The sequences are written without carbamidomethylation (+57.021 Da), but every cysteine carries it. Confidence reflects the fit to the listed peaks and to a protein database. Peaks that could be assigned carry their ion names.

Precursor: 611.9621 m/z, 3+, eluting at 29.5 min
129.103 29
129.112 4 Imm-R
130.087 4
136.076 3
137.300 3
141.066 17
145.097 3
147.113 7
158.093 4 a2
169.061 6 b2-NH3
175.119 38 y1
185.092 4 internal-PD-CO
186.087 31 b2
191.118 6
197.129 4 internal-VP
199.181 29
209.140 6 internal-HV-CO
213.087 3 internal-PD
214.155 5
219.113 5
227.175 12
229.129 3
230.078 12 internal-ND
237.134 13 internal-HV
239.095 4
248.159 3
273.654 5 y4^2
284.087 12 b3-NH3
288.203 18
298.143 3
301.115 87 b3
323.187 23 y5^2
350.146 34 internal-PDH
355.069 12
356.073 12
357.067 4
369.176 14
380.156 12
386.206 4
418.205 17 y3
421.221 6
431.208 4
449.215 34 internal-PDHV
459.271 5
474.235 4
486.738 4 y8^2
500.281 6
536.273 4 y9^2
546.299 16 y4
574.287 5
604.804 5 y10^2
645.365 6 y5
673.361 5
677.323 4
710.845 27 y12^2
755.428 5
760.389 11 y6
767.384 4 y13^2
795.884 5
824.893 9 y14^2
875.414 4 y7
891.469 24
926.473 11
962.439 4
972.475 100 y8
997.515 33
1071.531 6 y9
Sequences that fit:
1. ANDLPDHVPDDVKQDR (99%)
Mods: none
Bonds covered: 12 of 15
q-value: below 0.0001
Source protein: Ribosomal protein uS12 methylthiotransferase RimO (rimO, A1B3K8)
Residues: 366-381
Order not shown by the fragments: A1-N2, P5-D6, Q14-D15

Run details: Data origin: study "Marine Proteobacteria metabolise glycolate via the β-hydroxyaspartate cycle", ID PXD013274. Organism(s): Paracoccus denitrificans PD1222. Conditions of this sample: strain: PD1222; material: cells; time: mid-exponential phase; extract: SDS lysate, tryptic peptides (SP3). The proteins underwent trypsin digestion. Data acquired on Q Exactive.